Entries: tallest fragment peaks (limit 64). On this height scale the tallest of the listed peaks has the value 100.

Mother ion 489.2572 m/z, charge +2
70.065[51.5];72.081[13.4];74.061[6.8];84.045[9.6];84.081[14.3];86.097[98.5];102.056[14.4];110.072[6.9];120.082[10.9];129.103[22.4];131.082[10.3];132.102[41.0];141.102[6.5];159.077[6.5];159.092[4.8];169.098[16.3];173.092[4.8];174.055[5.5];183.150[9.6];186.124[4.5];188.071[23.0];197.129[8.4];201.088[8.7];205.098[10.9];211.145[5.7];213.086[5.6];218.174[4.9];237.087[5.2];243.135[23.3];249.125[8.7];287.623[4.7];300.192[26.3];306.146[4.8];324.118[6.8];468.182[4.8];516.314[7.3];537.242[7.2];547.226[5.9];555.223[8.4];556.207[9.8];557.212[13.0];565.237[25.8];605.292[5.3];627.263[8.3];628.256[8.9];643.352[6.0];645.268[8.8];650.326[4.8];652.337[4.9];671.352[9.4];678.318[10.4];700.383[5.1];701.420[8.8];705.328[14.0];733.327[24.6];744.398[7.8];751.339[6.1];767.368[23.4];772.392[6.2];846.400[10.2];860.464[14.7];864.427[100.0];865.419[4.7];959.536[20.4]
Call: LPDQSHPAL
Confidence in the match: confident
Elemental formula: C43H68N12O14 | Error: +2.1 ppm | Share of listed intensity explained: 51% | Cleavages seen: 5 of 8 | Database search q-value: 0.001 | Precursor neutral mass: 976.500 Da
Assignments:
| m/z | ion |
|---|---|
| 132.10 | y1 |
| 300.19 | y3 |
| 652.34 | y6 |
| 767.37 | y7 |
| 864.43 | y8 |
| 211.15 | b2 |
| 678.32 | b6 |
| 846.40 | b8 |
| 183.15 | a2 |
| 650.33 | a6 |
| 141.10 | int PA-CO |
| 169.10 | int PA |
| 213.09 | int PD |
| 468.18 | int DQSH |
| 565.24 | int PDQSH |
| 70.07 | imm P |
| 84.05 | imm Q-NH3 |
| 86.10 | imm L/I |
| 110.07 | imm H |

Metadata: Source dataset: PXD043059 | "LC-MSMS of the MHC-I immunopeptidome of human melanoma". Sample: Homo sapiens. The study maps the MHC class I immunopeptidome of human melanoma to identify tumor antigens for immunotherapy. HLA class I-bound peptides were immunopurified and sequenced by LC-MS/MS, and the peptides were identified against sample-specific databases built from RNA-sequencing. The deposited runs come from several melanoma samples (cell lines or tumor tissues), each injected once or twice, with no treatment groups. Sample conditions: extract: MHC class I immunoprecipitated peptides. The spectra come from peptides that were not subjected to protease digestion. Mass spectrometer used: orbitrap.